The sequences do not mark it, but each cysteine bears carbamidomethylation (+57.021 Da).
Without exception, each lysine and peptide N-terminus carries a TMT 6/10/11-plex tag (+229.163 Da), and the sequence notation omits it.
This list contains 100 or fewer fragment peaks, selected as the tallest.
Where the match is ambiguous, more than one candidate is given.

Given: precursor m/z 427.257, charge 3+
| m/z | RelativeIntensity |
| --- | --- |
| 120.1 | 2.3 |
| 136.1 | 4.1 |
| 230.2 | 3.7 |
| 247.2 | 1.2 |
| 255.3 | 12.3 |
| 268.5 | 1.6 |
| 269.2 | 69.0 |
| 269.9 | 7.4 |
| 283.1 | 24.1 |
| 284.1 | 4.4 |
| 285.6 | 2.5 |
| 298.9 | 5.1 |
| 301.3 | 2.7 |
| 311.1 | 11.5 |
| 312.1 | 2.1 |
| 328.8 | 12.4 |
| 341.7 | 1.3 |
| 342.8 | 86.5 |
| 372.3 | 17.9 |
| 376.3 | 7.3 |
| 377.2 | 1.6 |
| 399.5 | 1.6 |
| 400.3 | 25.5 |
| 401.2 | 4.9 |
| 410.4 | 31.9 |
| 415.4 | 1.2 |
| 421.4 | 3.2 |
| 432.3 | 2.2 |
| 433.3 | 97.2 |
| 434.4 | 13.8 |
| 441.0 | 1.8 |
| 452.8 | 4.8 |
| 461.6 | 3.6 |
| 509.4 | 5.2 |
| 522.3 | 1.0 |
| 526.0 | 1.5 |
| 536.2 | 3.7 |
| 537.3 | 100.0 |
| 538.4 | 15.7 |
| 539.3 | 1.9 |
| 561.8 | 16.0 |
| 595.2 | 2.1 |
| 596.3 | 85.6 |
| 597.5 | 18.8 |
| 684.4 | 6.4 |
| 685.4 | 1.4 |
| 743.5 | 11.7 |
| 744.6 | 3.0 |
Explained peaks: 376.3: y1; 433.3: y2; 596.3: y3; 298.9: y3++; 743.5: y4; 301.3: b1; 400.3: b2; 537.3: b3; 269.2: b3++; 684.4: b4; 342.8: b4++; 452.8: b6++; 509.4: a3; 372.3: a2 or y4++; 120.1: imm F; 136.1: imm Y; 377.2: y1 isotope; 401.2: b2 isotope; 434.4: y2 isotope; 538.4: b3 isotope; 597.5: y3 isotope; 685.4: b4 isotope; 744.6: y4 isotope
Leading candidate: AVHFYGK
Reliability: secure, 99%
Next best: none
Mods: only the fixed ones; Backbone bonds with an ion: 6 of 6; Protein match: Small glutamine-rich tetratricopeptide repeat-containing protein alpha (SGTA, O43765); Organism: Homo sapiens; Specificity: one end was not made by the enzyme

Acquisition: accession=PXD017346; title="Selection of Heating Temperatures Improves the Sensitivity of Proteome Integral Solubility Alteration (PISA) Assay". Organism: Homo sapiens. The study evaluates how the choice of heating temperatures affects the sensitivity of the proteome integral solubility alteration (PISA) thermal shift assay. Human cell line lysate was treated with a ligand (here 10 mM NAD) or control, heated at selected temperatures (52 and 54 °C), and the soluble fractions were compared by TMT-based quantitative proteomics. Sample details: material: cell line lysate. Protein cleavage by trypsin. Instrument used: Orbitrap Fusion. Fragmentation used: CID. The fragment scans are low resolution (about ±0.5 m/z).